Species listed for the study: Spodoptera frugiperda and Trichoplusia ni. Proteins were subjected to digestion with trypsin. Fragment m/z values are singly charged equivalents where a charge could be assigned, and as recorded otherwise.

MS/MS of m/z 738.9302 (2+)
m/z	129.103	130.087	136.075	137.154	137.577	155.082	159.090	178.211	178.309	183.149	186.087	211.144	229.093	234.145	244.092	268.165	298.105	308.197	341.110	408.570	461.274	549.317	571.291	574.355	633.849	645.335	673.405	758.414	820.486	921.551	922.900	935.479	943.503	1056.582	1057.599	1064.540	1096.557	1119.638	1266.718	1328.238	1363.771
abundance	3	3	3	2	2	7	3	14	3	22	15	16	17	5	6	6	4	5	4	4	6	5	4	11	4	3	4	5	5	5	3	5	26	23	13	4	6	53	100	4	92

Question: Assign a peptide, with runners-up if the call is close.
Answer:
1. LPPILNALEVQNR | 0.99

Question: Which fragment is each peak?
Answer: 645.335 y5; 758.414 y6; 943.503 y8; 1056.582 y9; 1266.718 y11; 1363.771 y12; 211.144 b2; 308.197 b3; 183.149 a2; 186.087 NA internal